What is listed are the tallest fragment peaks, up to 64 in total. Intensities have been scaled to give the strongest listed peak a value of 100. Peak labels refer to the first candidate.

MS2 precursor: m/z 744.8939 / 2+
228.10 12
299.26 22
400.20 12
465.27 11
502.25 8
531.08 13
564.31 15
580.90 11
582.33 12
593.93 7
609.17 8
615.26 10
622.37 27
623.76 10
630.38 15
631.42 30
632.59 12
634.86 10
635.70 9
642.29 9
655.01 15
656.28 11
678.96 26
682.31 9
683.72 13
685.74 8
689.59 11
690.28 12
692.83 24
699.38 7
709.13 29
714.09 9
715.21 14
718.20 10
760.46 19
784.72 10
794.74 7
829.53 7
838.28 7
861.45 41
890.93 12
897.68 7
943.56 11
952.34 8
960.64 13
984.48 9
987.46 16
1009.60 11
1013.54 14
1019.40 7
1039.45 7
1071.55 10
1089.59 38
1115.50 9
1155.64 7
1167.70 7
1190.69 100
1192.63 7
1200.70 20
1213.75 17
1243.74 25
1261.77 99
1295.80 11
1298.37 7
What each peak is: 228.10 = b2, 299.26 = b3, 400.20 = b4, 502.25 = y4, 631.42 = y5, 632.59 = y5 isotope, 760.46 = y6, 861.45 = y7, 943.56 = y8-NH3, 960.64 = y8, 987.46 = b9, 1089.59 = y9, 1190.69 = y10, 1213.75 = b11, 1243.74 = y11-H2O, 1261.77 = y11
Putative IDs:
#1 NLATT[+27.9949]VTEEILEK (90%)
Modifications: formylation on T5 | Precursor error: +0.9 ppm | Backbone bonds with an ion: 9 of 12 | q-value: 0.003

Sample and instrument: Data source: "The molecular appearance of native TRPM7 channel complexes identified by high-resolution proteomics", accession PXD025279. Digestion was done with trypsin. The instrument was LTQ Orbitrap Elite. Expect fragment mass errors of up to 0.5 m/z.